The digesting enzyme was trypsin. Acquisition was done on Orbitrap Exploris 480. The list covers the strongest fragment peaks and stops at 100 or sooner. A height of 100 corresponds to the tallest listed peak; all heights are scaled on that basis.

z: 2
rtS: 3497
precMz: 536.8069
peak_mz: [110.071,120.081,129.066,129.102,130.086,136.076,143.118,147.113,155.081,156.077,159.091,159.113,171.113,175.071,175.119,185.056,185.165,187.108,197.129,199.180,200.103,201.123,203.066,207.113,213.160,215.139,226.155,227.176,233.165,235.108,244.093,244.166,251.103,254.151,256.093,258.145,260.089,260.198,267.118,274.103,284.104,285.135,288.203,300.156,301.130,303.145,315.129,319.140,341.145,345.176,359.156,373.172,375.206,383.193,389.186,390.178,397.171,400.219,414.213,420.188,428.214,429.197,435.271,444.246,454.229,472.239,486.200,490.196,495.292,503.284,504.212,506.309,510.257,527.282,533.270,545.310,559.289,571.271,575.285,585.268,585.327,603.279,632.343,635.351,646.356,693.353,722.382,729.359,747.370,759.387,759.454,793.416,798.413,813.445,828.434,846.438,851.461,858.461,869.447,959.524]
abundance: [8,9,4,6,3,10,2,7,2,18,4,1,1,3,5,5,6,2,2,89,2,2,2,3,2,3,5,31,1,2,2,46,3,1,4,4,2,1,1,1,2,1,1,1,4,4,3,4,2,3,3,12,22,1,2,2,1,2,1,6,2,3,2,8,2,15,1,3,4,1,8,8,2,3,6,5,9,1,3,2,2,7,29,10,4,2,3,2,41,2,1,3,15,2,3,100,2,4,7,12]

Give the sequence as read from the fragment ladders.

The precursor's neutral mass is 1071.599 Da, given m/z 536.8069 and charge 2+.

y series (read from the C-terminus; start 19.018, water plus a proton):
y1 147.113: +128.095 = K
y2 244.166: +97.053 = P
y3 375.206: +131.040 = M
y5 545.310: +170.104 = a gap consistent with A + V, or G + L/I
y6 632.343: +87.033 = S
y7 747.370: +115.027 = D
y8 846.438: +99.068 = V
y9 959.524: +113.086 = L/I
Step from the last y ion to MH+: 113.08 = L/I

The b series goes from the N-terminus, and its starting value is a proton (1.007):
b2 227.176: +226.169 = a gap consistent with L/I + L/I
b? 585.327: +358.151 = an unread stretch

Between the cleavages of b 585.327 and y 545.310, by the precursor mass: 57.02 = G
Between the cleavages of b 585.327 and y 375.206, by the precursor mass: 113.08 = L/I

The matched peptide is LIVDSGIMPK, calculated mass 1071.600 Da. These steps cannot tell L from I.

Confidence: very high
Annotated peaks: 147.113: y1 | 244.166: y2 | 375.206: y3 | 545.310: y5 | 632.343: y6 | 747.370: y7 | 846.438: y8 | 959.524: y9 | 227.176: b2 | 585.327: b6 | 129.102: y1-18 | 130.086: y1-17 | 226.155: y2-18 | 729.359: y7-18 | 828.434: y8-18 | 199.180: a2 | 143.118: int(GI-28) | 171.113: int(GI) | 175.071: int(DS-28) | 185.056: int(DS-18) | 185.165: int(IV-28) | 203.066: int(DS) | 213.160: int(IV) | 258.145: int(SGI) | 260.089: int(DSG) | 359.156: int(VDSG) | 373.172: int(DSGI) | 389.186: int(SGIM)